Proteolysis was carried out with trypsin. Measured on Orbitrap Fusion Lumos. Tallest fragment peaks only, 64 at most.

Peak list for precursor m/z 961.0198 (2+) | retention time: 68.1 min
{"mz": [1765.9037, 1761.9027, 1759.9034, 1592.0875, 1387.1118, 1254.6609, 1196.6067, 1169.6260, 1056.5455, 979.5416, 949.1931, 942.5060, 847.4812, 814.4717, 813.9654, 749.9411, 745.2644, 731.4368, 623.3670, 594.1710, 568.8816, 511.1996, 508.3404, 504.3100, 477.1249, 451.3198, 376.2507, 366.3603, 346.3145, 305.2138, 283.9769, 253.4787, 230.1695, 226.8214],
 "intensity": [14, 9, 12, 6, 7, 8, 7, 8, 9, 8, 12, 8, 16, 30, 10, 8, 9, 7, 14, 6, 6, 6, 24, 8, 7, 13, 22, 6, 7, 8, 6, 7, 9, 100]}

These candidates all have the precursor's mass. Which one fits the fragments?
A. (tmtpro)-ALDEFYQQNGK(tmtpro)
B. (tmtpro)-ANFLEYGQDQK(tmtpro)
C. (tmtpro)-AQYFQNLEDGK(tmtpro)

Select C ((tmtpro)-AQYFQNLEDGK(tmtpro)). For the b and y ions, the match counts are 3 for A, 2 for B and 10 for C.

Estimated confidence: 0.99
Labelled peaks:
451.3198 → y1
508.3404 → y2
623.3670 → y3
979.5416 → y6
1254.6609 → y8
376.2507 → b1
504.3100 → b2
942.5060 → b5
1056.5455 → b6
1169.6260 → b7
847.4812 → y5-H2O
305.2138 → tag ion